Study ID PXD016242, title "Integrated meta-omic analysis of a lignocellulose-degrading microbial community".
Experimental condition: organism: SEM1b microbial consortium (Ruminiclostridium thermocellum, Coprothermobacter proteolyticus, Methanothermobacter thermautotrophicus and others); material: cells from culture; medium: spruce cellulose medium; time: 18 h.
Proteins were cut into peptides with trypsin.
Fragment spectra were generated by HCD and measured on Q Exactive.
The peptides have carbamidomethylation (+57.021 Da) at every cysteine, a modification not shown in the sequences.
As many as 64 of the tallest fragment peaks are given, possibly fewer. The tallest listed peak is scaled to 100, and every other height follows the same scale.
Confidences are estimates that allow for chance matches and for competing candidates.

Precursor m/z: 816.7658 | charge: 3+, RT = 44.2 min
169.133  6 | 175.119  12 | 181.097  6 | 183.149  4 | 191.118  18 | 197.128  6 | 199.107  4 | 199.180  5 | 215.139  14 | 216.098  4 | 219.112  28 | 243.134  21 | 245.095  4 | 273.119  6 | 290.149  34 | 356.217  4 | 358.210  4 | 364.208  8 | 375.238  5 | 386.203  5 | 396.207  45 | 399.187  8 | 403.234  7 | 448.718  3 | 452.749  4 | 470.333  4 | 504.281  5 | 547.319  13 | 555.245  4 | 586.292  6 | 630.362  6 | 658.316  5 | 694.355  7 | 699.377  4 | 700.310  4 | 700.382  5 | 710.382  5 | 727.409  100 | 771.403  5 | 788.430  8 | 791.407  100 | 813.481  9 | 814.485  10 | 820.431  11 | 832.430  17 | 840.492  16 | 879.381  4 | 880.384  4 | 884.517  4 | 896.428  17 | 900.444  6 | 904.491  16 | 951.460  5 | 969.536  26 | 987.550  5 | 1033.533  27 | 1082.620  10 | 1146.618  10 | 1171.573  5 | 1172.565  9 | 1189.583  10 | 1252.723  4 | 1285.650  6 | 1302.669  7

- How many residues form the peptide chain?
  Residues: 23.

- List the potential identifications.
  AFALTGNIENTGLIEIPM(ox)GTTLR 0.99

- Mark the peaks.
  y1	175.119
a2	191.118
int(LT-H2O)	197.128
int(LT)	215.139
int(NT)	216.098
b2	219.112
int(IE)	243.134
int(PM(ox))	245.095
int(TGN)	273.119
b3	290.149
int(LIE)	356.217
y7-CH4SO²⁺	364.208
a4	375.238
int(LTGN)	386.203
y7²⁺	396.207
b4	403.234
y8²⁺	452.749
b5	504.281
y5	547.319
b7-NH3	658.316
y6	694.355
y13-H2O²⁺	700.382
y7-CH4SO	727.409
b8-NH3	771.403
b8	788.430
y7	791.407
y8-CH4SO	840.492
b9-NH3	900.444
y8	904.491
y9-CH4SO	969.536
y9	1033.533
y10-CH4SO	1082.620
y10	1146.618
b12-H2O	1171.573
b12-NH3	1172.565
b12	1189.583
y12-CH4SO	1252.723
b13-NH3	1285.650
b13	1302.669

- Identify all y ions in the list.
  y1, y5, y6, y7, y8, y9 and y10.

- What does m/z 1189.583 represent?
  That's b12 at m/z 1189.583, in other words the first 12 residues (AFALTGNIENTG), charge 1+.

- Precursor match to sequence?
  Calculation gives m/z 816.7649, hence an error of +1.0 ppm.